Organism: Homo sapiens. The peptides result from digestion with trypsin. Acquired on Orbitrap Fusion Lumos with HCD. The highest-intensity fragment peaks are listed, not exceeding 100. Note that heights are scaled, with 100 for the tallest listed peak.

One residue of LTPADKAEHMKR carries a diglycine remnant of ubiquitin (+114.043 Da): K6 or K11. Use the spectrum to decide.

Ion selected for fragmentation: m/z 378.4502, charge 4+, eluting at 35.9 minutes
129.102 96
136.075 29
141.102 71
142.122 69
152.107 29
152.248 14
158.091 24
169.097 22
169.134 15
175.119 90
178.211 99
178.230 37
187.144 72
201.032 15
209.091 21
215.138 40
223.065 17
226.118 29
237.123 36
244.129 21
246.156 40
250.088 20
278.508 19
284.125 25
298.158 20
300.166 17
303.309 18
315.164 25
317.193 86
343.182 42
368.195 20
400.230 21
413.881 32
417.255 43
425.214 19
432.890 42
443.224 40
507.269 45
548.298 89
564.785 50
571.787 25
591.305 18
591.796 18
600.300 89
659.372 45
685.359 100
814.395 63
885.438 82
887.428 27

Ion(s) y3 at 548.298, y4 at 685.359 and y6 at 885.438: match for K11, no match for K6. The modification is assigned to K11: LTPADKAEHMK[GG]R.

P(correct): 99%
Assigned peaks: [(685.359, "y4"), (175.119, "y1"), (600.300, "y9²⁺"), (548.298, "y3"), (885.438, "y6"), (187.144, "a2"), (141.102, "internal PA-CO"), (814.395, "y5"), (564.785, "y8²⁺"), (507.269, "y7²⁺"), (417.255, "y2"), (343.182, "y4²⁺"), (432.890, "y10³⁺"), (443.224, "y6²⁺"), (215.138, "b2"), (284.125, "internal PAD"), (315.164, "internal ADK"), (158.091, "y1-NH3"), (169.097, "internal PA"), (400.230, "y2-NH3"), (244.129, "internal DK"), (591.796, "y9-NH3²⁺"), (591.305, "y9-H2O²⁺")]